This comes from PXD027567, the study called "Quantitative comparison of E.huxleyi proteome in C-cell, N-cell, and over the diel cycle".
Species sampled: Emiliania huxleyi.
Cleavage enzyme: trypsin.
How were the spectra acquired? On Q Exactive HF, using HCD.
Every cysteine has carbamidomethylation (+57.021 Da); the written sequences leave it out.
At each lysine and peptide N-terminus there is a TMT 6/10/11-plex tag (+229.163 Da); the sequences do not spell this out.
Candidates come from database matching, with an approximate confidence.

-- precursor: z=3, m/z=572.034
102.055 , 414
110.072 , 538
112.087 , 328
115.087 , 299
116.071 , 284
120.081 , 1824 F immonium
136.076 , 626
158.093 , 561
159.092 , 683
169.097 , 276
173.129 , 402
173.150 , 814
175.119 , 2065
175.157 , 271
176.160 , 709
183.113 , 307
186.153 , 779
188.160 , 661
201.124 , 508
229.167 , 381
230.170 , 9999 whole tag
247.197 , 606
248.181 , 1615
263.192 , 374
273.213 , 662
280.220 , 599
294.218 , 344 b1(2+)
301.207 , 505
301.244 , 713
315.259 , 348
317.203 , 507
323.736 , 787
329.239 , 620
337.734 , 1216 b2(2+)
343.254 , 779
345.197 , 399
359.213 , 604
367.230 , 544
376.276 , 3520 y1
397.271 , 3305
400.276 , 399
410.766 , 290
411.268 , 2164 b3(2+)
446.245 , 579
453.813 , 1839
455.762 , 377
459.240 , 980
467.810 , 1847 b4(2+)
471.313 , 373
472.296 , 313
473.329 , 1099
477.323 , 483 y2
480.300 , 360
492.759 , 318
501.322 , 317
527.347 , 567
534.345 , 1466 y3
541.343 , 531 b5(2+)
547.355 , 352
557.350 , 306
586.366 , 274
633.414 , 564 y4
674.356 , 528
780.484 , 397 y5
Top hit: KSFLFVGTK, secure, 99%
Monoisotopic mass: 1713.0798 Da | Explained intensity: 42% | Backbone bonds with an ion: 8 of 8 | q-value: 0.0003 | Species: Emiliania huxleyi